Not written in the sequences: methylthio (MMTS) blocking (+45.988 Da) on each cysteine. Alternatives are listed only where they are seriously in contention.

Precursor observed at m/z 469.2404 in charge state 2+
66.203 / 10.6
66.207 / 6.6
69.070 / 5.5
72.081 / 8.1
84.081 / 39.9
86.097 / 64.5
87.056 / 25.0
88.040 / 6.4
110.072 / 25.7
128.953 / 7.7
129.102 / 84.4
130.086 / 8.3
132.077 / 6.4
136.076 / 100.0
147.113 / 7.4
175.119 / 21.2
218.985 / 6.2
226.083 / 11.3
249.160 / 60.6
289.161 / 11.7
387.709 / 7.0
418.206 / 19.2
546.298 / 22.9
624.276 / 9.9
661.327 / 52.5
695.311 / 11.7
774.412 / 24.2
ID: YLDKENR (0.99)
Modified residues: none | Chemical formula: C40H64N12O14 | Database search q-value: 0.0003 | Protein: Methylenetetrahydrofolate dehydrogenase [NAD(+)] (MTD1, Q02046) | Neutral mass: 936.466 Da | Order not shown by the fragments: none
Annotation: 175.119 -> y1, 289.161 -> y2, 418.206 -> y3, 546.298 -> y4, 661.327 -> y5, 774.412 -> y6, 387.709 -> y6 2+, 249.160 -> a2, 84.081 -> Imm-K-NH3, 86.097 -> Imm-L/I, 87.056 -> Imm-N, 88.040 -> Imm-D, 136.076 -> Imm-Y

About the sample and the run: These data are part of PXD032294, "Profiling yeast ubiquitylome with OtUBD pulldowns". Sample: Saccharomyces cerevisiae. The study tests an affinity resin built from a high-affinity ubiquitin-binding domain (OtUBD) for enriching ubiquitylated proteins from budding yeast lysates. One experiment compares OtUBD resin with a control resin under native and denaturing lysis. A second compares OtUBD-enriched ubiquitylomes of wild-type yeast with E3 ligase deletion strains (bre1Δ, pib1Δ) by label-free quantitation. Sample details: material: whole cell lysate, affinity pulldown eluate; medium: YPD; time: mid-exponential phase. The sample was digested using trypsin. Run on Q Exactive.